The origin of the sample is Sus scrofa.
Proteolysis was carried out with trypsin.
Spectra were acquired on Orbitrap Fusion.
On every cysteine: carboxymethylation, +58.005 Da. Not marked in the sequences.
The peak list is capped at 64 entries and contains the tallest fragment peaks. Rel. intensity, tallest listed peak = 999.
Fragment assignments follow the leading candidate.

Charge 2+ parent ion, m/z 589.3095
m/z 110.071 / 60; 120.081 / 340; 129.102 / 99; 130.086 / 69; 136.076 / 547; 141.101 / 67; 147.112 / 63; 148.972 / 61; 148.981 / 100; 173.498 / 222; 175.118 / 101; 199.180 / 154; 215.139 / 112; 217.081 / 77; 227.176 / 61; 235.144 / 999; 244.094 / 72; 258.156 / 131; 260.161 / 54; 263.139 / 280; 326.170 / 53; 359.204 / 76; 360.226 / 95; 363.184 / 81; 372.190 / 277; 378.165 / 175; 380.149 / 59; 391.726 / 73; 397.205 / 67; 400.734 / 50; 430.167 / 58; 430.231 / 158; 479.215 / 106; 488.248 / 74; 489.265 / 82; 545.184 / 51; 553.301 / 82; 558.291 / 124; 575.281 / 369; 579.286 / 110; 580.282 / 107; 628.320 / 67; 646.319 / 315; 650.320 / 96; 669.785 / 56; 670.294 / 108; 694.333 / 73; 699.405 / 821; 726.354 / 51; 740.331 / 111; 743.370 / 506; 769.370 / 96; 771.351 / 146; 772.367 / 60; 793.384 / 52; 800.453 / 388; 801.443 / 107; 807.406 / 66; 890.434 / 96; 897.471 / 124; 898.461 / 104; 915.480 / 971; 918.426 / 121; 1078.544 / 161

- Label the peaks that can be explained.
  129.102 y1-H2O; 130.086 y1-NH3; 136.076 imm Y; 147.112 y1; 217.081 int DT; 235.144 a2; 244.094 int EN; 263.139 b2; 360.226 y3; 378.165 b3; 380.149 int YDT; 391.726 y7-H2O²⁺; 400.734 y7²⁺; 479.215 b4; 489.265 y4; 553.301 int PLENV; 699.405 y6; 800.453 y7; 897.471 y8-H2O; 898.461 y8-NH3; 915.480 y8; 1078.544 y9

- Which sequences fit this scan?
  1. VYDTPLENVK 99%

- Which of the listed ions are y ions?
  y1, y3, y4, y6, y7, y8 and y9.

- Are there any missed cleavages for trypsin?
  Missed sites: 0.

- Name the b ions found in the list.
  b2, b3 and b4.